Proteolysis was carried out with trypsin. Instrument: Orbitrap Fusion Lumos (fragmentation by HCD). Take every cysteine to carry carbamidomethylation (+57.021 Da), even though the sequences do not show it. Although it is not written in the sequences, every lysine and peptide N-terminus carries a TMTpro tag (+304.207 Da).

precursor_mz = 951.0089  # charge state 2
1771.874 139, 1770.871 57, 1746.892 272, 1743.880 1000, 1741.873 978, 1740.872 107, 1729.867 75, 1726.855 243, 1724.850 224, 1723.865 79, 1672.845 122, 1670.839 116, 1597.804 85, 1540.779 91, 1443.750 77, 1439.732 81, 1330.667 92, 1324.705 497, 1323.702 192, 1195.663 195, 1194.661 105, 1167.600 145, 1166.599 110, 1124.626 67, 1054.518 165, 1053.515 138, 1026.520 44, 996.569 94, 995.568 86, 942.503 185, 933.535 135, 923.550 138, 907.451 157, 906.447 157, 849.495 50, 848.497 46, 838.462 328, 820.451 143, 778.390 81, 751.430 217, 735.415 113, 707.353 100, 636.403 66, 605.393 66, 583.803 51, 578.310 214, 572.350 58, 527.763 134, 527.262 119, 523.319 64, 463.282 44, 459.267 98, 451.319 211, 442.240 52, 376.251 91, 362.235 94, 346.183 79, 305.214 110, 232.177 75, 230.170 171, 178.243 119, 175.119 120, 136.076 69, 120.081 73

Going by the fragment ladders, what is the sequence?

From precursor m/z 951.0089 and charge 2+, the neutral mass comes to 1900.003 Da.

y ladder as read from the C-terminus, with water plus a proton (19.018) as the base:
y1 175.119: +156.101 = R
y3 346.183: +171.064 = a gap consistent with G + N
y4 459.267: +113.084 = L/I
y5 572.350: +113.083 = L/I
y6 735.415: +163.065 = Y
y7 848.497: +113.082 = L/I
y8 995.568: +147.071 = F
y10 1194.661: +199.093 = a gap consistent with A + Q
y11 1323.702: +129.041 = E
Going from the last y ion to the whole peptide (MH+): 577.31 = a gap consistent with C(+57.02) + L/I, or S + W, after taking off the terminal +304.21

b series (read from the N-terminus; start 1.007, a proton):
b1 362.235: +361.228 = G with the terminal +304.21
b2 463.282: +101.047 = T
b3 578.310: +115.028 = D
b4 707.353: +129.043 = E
b5 778.390: +71.037 = A
b6 906.447: +128.057 = Q
b7 1053.515: +147.068 = F
b8 1166.599: +113.084 = L/I

Partial sequence: GTDEAQFLYLL[171.064 Da]R. Mass does not tell L from I, so L stands for either.

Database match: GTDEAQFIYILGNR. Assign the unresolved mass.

The gap of 171.064 is GN, calculated 171.064.
The peptide's calculated mass is 1900.002 Da.

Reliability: near certain, 99%
What each peak is:
F immonium	120.081
Y immonium	136.076
y1	175.119
tag ion	305.214
y3	346.183
b1	362.235
y4-NH3	442.240
y4	459.267
b2	463.282
y5	572.350
b3	578.310
b4	707.353
y6	735.415
b5	778.390
y7	848.497
y7 isotope	849.495
b6	906.447
b6 isotope	907.451
y8	995.568
y8 isotope	996.569
b7	1053.515
b7 isotope	1054.518
b8	1166.599
b8 isotope	1167.600
y10	1194.661
y11	1323.702